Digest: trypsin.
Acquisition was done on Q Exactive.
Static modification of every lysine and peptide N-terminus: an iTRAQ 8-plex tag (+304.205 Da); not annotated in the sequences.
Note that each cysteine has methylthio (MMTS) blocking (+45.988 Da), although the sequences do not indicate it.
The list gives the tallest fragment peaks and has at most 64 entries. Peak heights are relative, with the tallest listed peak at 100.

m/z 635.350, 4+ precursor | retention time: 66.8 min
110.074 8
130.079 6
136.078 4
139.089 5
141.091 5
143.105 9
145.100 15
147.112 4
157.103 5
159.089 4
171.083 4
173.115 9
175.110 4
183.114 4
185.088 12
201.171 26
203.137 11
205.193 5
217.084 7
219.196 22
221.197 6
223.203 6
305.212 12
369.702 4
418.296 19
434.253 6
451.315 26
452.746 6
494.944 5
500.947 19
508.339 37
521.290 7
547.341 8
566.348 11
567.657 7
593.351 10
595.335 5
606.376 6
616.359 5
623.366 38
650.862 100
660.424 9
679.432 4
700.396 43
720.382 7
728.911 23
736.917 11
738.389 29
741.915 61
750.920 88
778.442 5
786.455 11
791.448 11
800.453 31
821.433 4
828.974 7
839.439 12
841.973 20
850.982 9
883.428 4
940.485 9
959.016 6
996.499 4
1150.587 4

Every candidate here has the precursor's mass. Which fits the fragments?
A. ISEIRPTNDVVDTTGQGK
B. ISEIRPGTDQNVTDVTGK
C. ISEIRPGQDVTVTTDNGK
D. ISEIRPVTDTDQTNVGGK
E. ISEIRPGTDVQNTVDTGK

C, which is ISEIRPGQDVTVTTDNGK. For the b and y ions, the match counts are 3 for A, 3 for B, 10 for C, 3 for D and 4 for E.

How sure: fairly confident, 90%
Interpreted peaks: whole tag = 305.212, b1 = 418.296, y1 = 451.315, y2 = 508.339, b8++ = 593.351, a3 = 606.376, b3-H2O = 616.359, b9++ = 650.862, b10++ = 700.396, y4-NH3 = 720.382, b11-H2O++ = 741.915, b11++ = 750.920, b12-H2O++ = 791.448, b12++ = 800.453, y5-NH3 = 821.433, b13-H2O++ = 841.973, b13++ = 850.982, b15++ = 959.016